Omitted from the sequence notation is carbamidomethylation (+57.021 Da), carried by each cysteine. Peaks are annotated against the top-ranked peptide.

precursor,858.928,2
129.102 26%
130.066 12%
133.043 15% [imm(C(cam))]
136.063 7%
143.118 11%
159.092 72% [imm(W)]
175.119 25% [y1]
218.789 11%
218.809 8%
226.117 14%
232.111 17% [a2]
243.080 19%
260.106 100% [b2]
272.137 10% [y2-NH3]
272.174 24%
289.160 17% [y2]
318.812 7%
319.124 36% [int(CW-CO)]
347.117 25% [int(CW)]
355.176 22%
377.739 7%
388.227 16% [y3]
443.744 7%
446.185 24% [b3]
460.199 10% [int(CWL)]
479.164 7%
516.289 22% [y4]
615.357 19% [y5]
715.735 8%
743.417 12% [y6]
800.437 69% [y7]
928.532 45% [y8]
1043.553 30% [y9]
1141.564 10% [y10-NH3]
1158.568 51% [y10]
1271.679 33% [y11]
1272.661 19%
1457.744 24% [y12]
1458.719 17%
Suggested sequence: VCWLDDKGQVQVNR [near certain, 99%]
Modified residues: only the fixed ones
Molecular formula: C73H117N23O23S
Calculated mass: 1715.8413 Da
Explained intensity: 75%
Backbone bonds with an ion: 12 of 13
Protein: Glutamate dehydrogenase (gdhA, B4F018)
Protein positions: 65-78
Protein's organism: Proteus mirabilis
Precursor neutral mass: 1715.841 Da
Order taken from the database: V1-C2

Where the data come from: The study covers Candida albicans and Proteus mirabilis HI4320. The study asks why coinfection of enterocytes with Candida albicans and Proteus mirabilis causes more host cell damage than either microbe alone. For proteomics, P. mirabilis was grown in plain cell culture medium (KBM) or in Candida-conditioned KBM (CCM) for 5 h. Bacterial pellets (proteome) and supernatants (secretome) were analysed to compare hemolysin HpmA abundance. The protease here was trypsin. Run on Q Exactive HF.